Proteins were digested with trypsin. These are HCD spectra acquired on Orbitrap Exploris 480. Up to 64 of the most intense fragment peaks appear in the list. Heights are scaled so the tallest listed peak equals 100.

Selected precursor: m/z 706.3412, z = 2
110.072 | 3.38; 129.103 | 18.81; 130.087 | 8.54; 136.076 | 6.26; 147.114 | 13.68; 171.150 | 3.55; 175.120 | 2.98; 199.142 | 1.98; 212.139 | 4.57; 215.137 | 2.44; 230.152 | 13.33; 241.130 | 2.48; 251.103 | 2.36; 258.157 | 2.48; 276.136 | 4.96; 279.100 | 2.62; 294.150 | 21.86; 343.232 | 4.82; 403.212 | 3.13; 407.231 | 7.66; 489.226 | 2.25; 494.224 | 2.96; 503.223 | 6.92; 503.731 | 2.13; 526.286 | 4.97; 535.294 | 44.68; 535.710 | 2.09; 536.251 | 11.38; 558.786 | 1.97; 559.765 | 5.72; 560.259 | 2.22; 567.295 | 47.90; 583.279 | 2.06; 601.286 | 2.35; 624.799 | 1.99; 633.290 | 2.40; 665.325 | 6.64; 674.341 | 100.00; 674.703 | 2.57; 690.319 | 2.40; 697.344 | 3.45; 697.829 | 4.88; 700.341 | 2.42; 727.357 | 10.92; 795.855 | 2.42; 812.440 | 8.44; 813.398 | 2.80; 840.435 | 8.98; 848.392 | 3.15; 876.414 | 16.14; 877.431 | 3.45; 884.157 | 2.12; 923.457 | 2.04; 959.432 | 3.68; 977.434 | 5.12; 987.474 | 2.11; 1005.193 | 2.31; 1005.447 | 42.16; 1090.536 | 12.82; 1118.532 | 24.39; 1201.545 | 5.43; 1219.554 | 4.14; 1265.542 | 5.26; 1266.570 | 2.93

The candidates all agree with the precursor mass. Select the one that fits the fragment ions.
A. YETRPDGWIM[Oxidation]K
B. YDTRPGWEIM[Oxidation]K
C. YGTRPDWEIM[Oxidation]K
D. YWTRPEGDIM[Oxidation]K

B = YDTRPGWEIM[Oxidation]K. Matched b and y ions: 10 for A, 15 for B, 13 for C and 10 for D.

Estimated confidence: 99%
Assignments: y(1)-H2O = 129.103, y(1)-NH3 = 130.087, imm Y = 136.076, y(1) = 147.114, y(2)-CH4SO = 230.152, a(2) = 251.103, TR internal = 258.157, y(2)-H2O = 276.136, b(2) = 279.100, y(2) = 294.150, y(3) = 407.231, b(8)-H2O++ = 494.224, b(8)++ = 503.223, y(9)-CH4SO++ = 535.294, b(4) = 536.251, y(9)-NH3++ = 558.786, b(9)++ = 559.765, y(9)++ = 567.295, y(10)++ = 624.799, b(5) = 633.290, p-CH4SO++ = 674.341, b(6) = 690.319, p-H2O++ = 697.344, p-NH3++ = 697.829, b(7) = 876.414, b(8) = 1005.447, a(9) = 1090.536, b(9) = 1118.532, b(10) = 1265.542